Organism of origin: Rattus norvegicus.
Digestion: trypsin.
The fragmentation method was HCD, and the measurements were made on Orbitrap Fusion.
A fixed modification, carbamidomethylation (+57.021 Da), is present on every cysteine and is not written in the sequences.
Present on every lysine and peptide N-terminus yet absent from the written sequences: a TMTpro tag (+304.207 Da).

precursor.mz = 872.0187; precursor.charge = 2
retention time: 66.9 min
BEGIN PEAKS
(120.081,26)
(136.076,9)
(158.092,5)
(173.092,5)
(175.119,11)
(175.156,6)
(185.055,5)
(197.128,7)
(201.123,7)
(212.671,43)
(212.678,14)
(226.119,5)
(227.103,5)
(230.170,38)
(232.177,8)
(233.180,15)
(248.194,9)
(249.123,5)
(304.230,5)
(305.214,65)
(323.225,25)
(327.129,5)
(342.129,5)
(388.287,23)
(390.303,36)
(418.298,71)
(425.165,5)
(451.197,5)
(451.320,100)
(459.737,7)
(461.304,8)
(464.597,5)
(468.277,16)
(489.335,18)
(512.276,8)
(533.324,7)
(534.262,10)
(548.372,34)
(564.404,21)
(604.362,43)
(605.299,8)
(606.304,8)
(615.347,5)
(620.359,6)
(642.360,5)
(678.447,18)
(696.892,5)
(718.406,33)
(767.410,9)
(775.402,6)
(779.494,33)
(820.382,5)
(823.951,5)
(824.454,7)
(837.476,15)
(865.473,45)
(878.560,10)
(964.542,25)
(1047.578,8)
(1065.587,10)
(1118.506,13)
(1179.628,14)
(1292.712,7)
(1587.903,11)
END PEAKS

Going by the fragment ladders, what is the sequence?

With a charge of 2+, the precursor at m/z 872.0187 amounts to 1742.023 Da as a neutral molecule.

The y ions, taken from the C-terminus, build up from water plus a proton (19.018):
y1 451.320: +432.302 = K(+304.21)
y2 564.404: +113.084 = L/I
y3 678.447: +114.043 = N
y4 779.494: +101.047 = T
y5 878.560: +99.066 = V
Gap from the last y ion to MH+: 864.47 = a gap that this step does not resolve

With a proton (1.007) as the starting point, the b ladder from the N-terminus reads:
b1 418.298: +417.291 = L/I with the terminal +304.21
b2 489.335: +71.037 = A
b3 604.362: +115.027 = D
b4 718.406: +114.044 = N
b5 865.473: +147.067 = F
b6 964.542: +99.069 = V
b7 1065.587: +101.045 = T
b8 1179.628: +114.041 = N
b9 1292.712: +113.084 = L/I
Subtract the last b ion from the whole peptide (MH+, less water): 432.31 = K(+304.21)

The sequence assigned to this spectrum is LADNFVTNIK, and its computed mass is 1742.022 Da. Telling L from I takes more than these masses.

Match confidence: 99%
Assignments: 451.32: y(1); 418.30: b(1); 305.21: intact tag; 865.47: b(5); 604.36: b(3); 390.30: a(1); 779.49: y(4); 718.41: b(4); 120.08: immonium F; 964.54: b(6); 564.40: y(2); 678.45: y(3); 489.34: b(2); 837.48: a(5); 1179.63: b(8); 878.56: y(5); 1065.59: b(7); 1047.58: b(7)-H2O; 1292.71: b(9); 201.12: int(VT)